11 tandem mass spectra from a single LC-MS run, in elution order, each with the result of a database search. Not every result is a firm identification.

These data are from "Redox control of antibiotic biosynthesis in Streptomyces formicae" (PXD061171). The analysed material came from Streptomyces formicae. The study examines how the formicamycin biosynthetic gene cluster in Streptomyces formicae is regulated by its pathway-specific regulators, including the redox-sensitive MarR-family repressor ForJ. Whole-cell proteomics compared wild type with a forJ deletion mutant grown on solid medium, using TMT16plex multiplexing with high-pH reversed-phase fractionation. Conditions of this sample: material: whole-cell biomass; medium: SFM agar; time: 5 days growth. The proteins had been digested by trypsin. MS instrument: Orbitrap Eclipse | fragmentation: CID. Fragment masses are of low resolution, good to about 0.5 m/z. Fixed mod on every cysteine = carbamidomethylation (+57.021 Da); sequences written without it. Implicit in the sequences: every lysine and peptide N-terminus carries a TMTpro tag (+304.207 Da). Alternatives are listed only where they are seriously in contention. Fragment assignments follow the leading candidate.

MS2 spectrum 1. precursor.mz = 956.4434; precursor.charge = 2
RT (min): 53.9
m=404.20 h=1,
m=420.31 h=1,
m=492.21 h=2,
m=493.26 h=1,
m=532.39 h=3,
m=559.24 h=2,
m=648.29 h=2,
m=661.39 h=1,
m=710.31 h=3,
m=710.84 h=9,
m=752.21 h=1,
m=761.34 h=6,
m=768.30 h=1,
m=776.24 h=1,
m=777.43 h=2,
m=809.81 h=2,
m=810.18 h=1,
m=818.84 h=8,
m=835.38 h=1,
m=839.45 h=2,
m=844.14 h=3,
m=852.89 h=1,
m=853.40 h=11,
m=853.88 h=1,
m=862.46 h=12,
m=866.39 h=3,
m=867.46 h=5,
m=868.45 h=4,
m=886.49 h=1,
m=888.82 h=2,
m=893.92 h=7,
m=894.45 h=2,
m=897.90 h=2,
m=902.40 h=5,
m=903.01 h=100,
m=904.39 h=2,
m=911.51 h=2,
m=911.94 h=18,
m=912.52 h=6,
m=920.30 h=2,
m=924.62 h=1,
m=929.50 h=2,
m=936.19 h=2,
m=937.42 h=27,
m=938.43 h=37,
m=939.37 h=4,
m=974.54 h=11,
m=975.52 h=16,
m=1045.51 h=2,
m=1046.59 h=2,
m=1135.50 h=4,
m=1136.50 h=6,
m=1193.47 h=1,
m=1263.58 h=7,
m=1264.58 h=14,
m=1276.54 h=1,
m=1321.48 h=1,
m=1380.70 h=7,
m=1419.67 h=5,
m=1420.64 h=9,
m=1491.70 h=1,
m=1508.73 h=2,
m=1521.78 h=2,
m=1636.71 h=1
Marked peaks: y5 at 492.21, y7 at 648.29, y11 at 974.54, b5 at 866.39, b6 at 937.42, b8 at 1135.50, b10 at 1263.58, b12 at 1419.67
Leading candidate: DSEDDAPTGAGVTDSVA as its M+1 isotope
Probability: 0.80
Observed mass: 1910.872 Da (M+1 peak)

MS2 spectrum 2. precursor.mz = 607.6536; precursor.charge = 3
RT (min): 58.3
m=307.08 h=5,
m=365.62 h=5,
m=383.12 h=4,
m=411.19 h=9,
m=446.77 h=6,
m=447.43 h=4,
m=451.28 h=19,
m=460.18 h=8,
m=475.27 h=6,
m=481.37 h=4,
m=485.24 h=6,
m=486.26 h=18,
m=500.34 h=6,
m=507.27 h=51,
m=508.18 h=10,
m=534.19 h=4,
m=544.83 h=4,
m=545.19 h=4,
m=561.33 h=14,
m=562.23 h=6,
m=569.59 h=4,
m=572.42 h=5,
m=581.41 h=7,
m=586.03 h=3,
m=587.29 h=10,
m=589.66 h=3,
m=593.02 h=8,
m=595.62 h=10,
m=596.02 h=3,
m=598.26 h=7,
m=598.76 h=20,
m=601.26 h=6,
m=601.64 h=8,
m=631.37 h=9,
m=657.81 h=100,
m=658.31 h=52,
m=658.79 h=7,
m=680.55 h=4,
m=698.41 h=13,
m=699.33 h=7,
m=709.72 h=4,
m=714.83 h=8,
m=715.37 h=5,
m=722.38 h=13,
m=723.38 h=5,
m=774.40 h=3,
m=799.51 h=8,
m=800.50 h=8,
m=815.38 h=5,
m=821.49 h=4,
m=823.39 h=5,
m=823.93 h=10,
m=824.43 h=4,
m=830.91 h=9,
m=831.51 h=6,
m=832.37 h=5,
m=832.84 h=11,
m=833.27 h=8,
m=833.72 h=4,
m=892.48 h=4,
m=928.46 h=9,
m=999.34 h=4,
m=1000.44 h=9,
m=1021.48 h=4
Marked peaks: y3 at 460.18, y4 at 561.33, y5 at 698.41, y6 at 799.51, y7 at 928.46, y8(2+) at 500.34, b2 at 475.27, b4 at 722.38, b5 at 821.49, b5(2+) at 411.19, b6 at 892.48, b6(2+) at 446.77, b7 at 1021.48, b12(2+) at 823.39, y4 isotope at 562.23, y5 isotope at 699.33, b4 isotope at 723.38
Leading candidate: VASCVAETHTWVR as its M+1 isotope
Probability: 0.99
Theoretical neutral mass: 1818.9371 Da | Share of listed intensity explained: 20% | Observed mass: 1819.939 Da (M+1 peak)

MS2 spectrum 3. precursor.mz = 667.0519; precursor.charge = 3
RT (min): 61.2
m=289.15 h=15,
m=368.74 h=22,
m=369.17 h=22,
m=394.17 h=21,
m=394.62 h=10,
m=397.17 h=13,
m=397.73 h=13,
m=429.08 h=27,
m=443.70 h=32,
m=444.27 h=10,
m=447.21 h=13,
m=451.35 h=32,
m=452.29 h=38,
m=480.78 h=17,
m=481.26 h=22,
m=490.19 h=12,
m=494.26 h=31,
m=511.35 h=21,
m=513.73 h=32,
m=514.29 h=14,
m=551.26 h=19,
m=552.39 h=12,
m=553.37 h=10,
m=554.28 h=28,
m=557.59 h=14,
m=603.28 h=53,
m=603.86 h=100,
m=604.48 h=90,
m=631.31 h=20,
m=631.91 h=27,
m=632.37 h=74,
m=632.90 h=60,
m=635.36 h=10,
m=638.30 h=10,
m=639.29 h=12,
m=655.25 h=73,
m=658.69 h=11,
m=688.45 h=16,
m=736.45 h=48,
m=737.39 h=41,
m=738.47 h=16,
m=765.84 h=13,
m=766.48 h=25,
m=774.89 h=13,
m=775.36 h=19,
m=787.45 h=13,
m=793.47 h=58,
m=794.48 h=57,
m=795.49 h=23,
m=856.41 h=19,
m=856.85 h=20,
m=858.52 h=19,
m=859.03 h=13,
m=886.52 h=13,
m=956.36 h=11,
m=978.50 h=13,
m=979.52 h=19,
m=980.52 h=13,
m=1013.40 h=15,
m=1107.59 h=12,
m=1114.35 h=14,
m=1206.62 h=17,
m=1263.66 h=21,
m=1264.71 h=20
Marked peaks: y1 at 451.35, y3 at 639.29, y4 at 736.45, y4(2+) at 368.74, y5 at 793.47, y7(2+) at 511.35, b7 at 978.50, b8 at 1107.59, b8(2+) at 554.28, b9 at 1206.62, b9(2+) at 603.86, b10 at 1263.66, b10(2+) at 632.37, b13(2+) at 774.89, b7-H2O(2+) at 480.78, b10 isotope at 1264.71
Leading candidate: DGSTITVQ[+0.9840]VGPSTK
Probability: 0.55
Not ruled out: DGSTITVQVGPSTK as its M+1 isotope, 0.35
Either deamidation, or the instrument picked a heavier isotope.
Observed mass: 1998.134 Da

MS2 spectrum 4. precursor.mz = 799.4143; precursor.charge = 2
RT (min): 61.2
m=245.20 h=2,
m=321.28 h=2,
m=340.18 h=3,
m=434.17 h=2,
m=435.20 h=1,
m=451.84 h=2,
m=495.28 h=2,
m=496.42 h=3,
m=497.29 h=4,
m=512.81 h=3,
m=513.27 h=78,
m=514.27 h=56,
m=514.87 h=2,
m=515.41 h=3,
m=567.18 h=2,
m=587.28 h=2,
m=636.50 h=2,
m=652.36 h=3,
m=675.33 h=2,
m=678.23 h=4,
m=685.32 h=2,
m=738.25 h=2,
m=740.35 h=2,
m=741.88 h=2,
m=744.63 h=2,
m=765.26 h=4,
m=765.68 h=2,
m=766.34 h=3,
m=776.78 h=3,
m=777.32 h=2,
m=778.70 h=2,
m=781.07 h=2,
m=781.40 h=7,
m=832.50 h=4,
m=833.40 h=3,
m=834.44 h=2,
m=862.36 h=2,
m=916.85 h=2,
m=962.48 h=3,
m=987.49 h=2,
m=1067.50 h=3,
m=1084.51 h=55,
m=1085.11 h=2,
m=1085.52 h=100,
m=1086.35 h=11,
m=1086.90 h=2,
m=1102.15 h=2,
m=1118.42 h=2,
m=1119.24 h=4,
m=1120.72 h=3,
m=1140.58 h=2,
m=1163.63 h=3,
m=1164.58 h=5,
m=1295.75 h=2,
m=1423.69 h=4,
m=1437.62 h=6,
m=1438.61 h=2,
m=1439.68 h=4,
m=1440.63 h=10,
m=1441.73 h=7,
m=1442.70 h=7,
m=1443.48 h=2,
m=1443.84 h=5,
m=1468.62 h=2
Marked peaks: y4 at 513.27, y7 at 832.50, b4 at 765.26, b7 at 1084.51, y4-H2O at 495.28
Leading candidate: ETTEFGDPLQR as its M+1 isotope
Probability: 0.95
Theoretical neutral mass: 1595.8116 Da | Share of listed intensity explained: 30% | Observed mass: 1596.814 Da (M+1 peak)

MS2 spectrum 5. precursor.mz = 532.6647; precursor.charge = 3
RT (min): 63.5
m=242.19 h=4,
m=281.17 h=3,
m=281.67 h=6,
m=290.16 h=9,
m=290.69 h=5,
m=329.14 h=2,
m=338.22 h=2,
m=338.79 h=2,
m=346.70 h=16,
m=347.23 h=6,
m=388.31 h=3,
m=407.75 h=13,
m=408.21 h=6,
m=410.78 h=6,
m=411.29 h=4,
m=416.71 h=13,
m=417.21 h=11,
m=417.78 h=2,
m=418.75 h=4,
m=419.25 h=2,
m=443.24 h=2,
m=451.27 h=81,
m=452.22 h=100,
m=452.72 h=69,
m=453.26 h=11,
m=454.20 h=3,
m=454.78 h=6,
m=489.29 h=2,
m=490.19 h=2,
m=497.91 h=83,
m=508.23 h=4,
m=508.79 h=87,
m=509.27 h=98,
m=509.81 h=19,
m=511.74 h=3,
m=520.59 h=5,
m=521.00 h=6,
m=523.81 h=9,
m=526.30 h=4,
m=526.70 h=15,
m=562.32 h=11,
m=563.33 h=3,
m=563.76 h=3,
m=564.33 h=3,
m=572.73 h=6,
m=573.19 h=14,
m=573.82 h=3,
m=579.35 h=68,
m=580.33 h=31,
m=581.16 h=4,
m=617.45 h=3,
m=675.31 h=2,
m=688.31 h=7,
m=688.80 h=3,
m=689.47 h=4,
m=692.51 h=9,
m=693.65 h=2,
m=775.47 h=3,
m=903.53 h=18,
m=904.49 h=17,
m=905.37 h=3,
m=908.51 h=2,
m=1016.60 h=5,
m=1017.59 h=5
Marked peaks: y1 at 451.27, y2 at 579.35, y2(2+) at 290.16, y3 at 692.51, y3(2+) at 346.70, y5(2+) at 410.78, b2 at 489.29, b4 at 617.45, b5 at 688.31, b6 at 775.47, b6(2+) at 388.31, b7(2+) at 416.71, b8 at 903.53, b8(2+) at 452.22, b9 at 1016.60, b9(2+) at 509.27, b10(2+) at 573.19, y2-NH3 at 562.32, b7-H2O(2+) at 407.75, prec-H2O(3+) at 526.70, y2-NH3 isotope at 563.33, y2 isotope at 580.33, y3 isotope at 693.65
Leading candidate: LAGAASGALQK as its M+1 isotope
Probability: 0.99
Theoretical neutral mass: 1593.9699 Da | Share of listed intensity explained: 55% | Observed mass: 1594.972 Da (M+1 peak)

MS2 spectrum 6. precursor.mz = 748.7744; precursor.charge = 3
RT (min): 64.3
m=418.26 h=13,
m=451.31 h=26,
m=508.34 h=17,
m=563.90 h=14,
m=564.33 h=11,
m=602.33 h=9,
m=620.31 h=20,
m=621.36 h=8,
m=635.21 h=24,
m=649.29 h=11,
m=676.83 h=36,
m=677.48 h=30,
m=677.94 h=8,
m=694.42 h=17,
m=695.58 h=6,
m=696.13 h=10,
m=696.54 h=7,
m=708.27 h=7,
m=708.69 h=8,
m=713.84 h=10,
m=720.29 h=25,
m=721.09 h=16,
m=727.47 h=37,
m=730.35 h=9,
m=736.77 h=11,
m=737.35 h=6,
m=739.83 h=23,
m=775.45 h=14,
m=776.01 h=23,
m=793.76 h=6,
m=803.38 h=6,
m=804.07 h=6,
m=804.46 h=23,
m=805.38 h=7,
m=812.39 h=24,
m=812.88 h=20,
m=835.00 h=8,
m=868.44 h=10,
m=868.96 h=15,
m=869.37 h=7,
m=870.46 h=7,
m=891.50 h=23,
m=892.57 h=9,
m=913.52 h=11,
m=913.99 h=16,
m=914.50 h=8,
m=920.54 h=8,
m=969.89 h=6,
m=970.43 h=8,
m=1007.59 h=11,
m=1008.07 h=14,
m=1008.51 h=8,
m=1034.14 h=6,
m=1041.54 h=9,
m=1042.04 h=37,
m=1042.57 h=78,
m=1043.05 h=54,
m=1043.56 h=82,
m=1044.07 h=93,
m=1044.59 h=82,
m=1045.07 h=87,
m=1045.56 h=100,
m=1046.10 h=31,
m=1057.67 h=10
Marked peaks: y1 at 451.31, y2 at 508.34, y4 at 694.42, y5(2+) at 563.90, y7(2+) at 676.83, y10(2+) at 812.39, y12(2+) at 913.99, b1 at 418.26, b3 at 620.31, b5 at 804.46, b6 at 891.50, b9(2+) at 775.45, b11(2+) at 868.96, b3-H2O at 602.33, b3 isotope at 621.36, y4 isotope at 695.58, b5 isotope at 805.38, b6 isotope at 892.57
Leading candidate: LSDLASPEKGEGK as its M+1 isotope
Probability: 0.99
Theoretical neutral mass: 2242.2990 Da | Share of listed intensity explained: 21% | Observed mass: 2243.301 Da (M+1 peak)

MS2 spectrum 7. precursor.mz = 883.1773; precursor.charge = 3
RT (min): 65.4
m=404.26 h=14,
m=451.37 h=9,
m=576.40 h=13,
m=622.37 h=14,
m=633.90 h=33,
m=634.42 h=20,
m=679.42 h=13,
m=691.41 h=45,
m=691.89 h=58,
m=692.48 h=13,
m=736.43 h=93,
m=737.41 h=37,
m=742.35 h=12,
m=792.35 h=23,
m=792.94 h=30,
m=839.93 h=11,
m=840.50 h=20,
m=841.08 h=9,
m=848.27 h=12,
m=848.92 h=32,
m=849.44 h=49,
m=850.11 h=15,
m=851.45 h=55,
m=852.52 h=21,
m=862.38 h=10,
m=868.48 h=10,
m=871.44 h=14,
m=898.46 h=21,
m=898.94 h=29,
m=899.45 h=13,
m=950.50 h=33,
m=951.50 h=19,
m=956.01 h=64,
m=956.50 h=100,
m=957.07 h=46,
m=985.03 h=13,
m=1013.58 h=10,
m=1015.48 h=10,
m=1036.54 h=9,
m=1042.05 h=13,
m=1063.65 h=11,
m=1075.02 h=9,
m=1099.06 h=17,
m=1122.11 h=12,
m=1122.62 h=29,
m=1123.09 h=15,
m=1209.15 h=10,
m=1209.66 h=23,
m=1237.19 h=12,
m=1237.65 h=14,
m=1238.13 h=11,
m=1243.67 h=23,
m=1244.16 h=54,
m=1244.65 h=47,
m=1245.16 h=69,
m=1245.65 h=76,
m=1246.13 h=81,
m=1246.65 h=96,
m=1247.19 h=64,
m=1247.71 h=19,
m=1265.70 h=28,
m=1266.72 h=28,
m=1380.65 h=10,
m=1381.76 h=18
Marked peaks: y1 at 451.37, y3 at 622.37, y4 at 679.42, y5 at 736.43, y6 at 851.45, y7 at 950.50, y8 at 1063.65, y10 at 1265.70, y11 at 1380.65, y16(2+) at 1122.11, b1 at 404.26, b5(2+) at 576.40, b6 at 1266.72, b7 at 1381.76, b7(2+) at 691.89, b9(2+) at 792.94, b10(2+) at 849.44, b11(2+) at 898.46, b12(2+) at 956.50, b13(2+) at 985.03, b15(2+) at 1042.05, b16(2+) at 1099.06, y5 isotope at 737.41, y6 isotope at 852.52, y7 isotope at 951.50
Leading candidate: VTITKDDTTIVDGGGNK as its M+1 isotope
Probability: 0.99
Theoretical neutral mass: 2645.5057 Da | Share of listed intensity explained: 39% | Observed mass: 2646.510 Da (M+1 peak)

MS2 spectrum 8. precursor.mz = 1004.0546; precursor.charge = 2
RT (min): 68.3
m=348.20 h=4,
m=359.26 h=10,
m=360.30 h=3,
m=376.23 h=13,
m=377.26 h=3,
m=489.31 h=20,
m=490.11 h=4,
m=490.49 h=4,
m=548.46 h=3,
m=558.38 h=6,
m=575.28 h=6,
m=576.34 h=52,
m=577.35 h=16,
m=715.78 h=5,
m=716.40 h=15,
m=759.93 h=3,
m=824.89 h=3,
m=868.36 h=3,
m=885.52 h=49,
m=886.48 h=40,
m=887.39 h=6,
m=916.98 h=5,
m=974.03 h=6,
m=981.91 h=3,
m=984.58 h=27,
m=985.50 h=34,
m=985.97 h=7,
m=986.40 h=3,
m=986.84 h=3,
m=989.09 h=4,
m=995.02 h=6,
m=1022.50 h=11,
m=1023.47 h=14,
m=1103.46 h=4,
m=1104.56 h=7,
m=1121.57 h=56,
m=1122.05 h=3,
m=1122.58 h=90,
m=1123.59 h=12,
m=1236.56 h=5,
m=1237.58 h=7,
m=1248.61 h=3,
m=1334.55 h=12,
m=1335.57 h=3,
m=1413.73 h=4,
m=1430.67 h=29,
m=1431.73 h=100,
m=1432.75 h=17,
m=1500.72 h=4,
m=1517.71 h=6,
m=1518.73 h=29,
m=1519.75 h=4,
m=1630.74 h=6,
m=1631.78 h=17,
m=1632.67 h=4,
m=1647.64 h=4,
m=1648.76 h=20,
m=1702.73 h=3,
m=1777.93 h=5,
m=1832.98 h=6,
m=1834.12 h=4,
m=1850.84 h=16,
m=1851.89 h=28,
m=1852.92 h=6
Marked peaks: y3 at 359.26, y5 at 575.28, y10 at 984.58, y11 at 1121.57, y12 at 1236.56, y14 at 1430.67, y14(2+) at 715.78, y15 at 1517.71, y16 at 1630.74, b1 at 376.23, b2 at 489.31, b3 at 576.34, b6 at 885.52, b7 at 1022.50, b12 at 1431.73, y11-NH3 at 1104.56, y15-NH3 at 1500.72, a1 at 348.20, a3 at 548.46, y3 isotope at 360.30, b1 isotope at 377.26, b2 isotope at 490.11, b3 isotope at 577.35, b12 isotope at 1432.75
Leading candidate: ALSPPDHPGAALTDALR as its M+1 isotope
Probability: 0.99
Theoretical neutral mass: 2005.0917 Da | Share of listed intensity explained: 50% | Observed mass: 2006.095 Da (M+1 peak)

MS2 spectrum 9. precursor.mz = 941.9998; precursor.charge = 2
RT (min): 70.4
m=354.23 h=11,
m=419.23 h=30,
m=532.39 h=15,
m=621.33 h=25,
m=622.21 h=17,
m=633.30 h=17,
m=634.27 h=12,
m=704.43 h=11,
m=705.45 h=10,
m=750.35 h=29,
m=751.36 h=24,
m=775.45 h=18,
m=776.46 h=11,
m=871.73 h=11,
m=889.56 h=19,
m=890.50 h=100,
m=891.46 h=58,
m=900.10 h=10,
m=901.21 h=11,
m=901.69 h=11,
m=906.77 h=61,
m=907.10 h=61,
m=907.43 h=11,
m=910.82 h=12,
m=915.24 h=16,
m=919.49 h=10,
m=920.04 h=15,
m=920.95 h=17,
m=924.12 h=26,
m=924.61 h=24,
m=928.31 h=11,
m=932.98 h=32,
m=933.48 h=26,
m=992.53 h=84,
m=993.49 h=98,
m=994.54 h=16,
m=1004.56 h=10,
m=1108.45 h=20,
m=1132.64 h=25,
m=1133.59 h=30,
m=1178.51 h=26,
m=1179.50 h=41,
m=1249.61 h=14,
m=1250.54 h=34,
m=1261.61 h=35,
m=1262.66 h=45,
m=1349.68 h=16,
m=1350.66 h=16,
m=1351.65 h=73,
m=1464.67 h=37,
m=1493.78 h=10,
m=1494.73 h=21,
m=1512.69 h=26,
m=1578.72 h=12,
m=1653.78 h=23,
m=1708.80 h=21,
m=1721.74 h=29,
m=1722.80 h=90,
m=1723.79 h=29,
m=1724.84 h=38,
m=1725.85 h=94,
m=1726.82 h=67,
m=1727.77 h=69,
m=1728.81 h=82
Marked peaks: y5 at 621.33, y6 at 750.35, y8 at 992.53, y10 at 1178.51, y11 at 1249.61, y12 at 1350.66, b1 at 419.23, b2 at 532.39, b3 at 633.30, b4 at 704.43, b5 at 775.45, b6 at 890.50, b8 at 1132.64, b9 at 1261.61, y3-NH3 at 354.23, b11-H2O at 1493.78, b11-NH3 at 1494.73, b5 isotope at 776.46, b6 isotope at 891.46
Leading candidate: NLTAADLEESYPVR as its M+1 isotope
Probability: 0.99
Theoretical neutral mass: 1880.9804 Da | Share of listed intensity explained: 28% | Observed mass: 1881.985 Da (M+1 peak)

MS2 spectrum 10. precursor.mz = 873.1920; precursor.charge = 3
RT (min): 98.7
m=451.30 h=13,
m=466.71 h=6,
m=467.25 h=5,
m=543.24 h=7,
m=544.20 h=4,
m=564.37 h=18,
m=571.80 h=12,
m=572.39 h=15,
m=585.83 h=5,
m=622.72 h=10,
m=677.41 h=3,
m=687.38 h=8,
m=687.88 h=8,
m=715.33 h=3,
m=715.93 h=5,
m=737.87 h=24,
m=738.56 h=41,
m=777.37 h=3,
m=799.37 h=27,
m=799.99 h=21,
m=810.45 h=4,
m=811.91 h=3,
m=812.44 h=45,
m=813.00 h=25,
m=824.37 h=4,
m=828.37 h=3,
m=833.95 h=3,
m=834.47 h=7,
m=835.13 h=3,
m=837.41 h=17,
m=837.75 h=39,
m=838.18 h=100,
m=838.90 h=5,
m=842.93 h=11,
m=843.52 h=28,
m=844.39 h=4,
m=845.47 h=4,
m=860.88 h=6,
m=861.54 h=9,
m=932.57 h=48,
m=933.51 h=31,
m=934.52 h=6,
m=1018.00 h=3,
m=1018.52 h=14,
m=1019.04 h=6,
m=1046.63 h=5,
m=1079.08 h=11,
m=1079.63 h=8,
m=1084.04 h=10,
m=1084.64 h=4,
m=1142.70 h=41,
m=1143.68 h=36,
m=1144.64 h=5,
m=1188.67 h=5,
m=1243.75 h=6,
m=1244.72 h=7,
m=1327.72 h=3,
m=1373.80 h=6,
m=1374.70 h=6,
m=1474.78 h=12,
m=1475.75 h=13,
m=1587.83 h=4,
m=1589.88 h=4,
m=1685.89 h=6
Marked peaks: y1 at 451.30, y2 at 564.37, y3 at 677.41, y8 at 1142.70, y8(2+) at 571.80, y9 at 1243.75, y9(2+) at 622.72, y10(2+) at 715.93, y12 at 1587.83, b6 at 861.54, b11 at 1373.80, b11(2+) at 687.38, b12 at 1474.78, b12(2+) at 737.87, b19(2+) at 1084.04, b13-H2O(2+) at 777.37, y13(2+) or b14(2+) at 842.93, y6 or b7 at 932.57, b18-H2O(2+) or b18-NH3(2+) at 1018.52, y8 isotope at 1143.68, b12 isotope at 1475.75
Leading candidate: TAVATLAPTGWTPIGPTLLK as its M+1 isotope
Probability: 0.99
Theoretical neutral mass: 2615.5548 Da | Share of listed intensity explained: 36% | Observed mass: 2616.554 Da (M+1 peak)

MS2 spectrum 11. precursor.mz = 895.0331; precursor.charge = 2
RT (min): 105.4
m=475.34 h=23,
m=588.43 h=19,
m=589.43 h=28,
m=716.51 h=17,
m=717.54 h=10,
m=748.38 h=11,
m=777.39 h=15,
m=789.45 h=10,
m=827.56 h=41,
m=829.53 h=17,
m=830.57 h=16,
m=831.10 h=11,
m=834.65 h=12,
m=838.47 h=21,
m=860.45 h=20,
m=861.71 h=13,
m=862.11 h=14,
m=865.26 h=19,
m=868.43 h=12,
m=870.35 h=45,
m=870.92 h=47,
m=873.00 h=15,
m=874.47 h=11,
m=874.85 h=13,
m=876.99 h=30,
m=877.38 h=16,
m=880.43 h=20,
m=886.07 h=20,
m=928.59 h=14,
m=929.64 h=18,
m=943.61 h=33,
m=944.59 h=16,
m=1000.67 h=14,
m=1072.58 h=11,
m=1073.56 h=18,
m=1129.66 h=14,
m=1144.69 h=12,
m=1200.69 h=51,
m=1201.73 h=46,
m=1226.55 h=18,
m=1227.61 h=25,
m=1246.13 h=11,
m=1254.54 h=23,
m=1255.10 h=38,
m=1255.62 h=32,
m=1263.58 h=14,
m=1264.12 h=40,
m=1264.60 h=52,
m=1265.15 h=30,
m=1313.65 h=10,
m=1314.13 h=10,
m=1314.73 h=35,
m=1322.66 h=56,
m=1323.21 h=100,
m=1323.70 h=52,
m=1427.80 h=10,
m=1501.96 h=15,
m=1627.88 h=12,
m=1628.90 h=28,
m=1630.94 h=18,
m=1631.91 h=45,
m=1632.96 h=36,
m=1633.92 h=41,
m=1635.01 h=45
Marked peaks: y5 at 589.43, y7 at 789.45, y8 at 860.45, y10 at 1072.58, y12 at 1200.69, y13 at 1313.65, b2 at 475.34, b3 at 588.43, b5 at 716.51, b6 at 829.53, b7 at 928.59, b5 isotope at 717.54, y12 isotope at 1201.73
Leading candidate: GLLGALVAAEATELR as its M+1 isotope
Probability: 0.70
Observed mass: 1788.052 Da (M+1 peak)